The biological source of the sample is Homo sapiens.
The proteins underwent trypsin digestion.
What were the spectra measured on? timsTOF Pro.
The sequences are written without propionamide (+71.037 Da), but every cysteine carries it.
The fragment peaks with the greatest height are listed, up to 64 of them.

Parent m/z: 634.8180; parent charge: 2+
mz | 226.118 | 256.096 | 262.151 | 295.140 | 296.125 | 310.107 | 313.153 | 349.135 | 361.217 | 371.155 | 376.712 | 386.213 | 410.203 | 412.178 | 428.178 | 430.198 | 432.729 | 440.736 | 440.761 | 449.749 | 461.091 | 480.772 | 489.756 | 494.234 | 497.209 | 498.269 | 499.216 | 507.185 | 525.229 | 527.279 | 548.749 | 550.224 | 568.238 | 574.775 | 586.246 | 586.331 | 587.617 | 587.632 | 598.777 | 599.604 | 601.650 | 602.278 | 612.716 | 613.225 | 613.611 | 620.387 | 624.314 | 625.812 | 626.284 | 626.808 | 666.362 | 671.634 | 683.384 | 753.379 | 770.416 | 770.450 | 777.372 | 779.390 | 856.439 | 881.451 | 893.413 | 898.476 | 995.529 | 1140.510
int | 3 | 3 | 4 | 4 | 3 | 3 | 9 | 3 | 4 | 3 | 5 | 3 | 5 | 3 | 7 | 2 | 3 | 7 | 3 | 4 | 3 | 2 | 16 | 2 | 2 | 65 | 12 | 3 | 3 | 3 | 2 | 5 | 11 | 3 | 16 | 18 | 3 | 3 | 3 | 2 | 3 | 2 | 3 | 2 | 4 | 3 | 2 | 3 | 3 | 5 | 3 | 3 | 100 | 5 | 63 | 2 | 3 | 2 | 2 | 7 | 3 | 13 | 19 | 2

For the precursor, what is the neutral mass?
Using (m/z − 1.00728) × 2, the mass is 1267.621 Da.

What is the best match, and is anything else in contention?
ASDPQSPPQVSR 99%

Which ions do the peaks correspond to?
mz,ion
226.118,int PQ
256.096,b3-H2O
262.151,y2
295.140,int PQS-H2O
313.153,int PQS
361.217,y3
371.155,b4
376.712,y7-H2O++
410.203,int PQSP
428.178,int SDPQ
440.736,y8-H2O++
489.756,y9-NH3++
498.269,y9++
499.216,b5
568.238,b6-H2O
586.246,b6
586.331,y5
625.812,p-H2O++
666.362,y6-NH3
683.384,y6
770.416,y7
881.451,y8-NH3
898.476,y8
995.529,y9

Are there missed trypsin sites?
There are none.

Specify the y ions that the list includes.
y2, y3, y5, y6, y7, y8 and y9.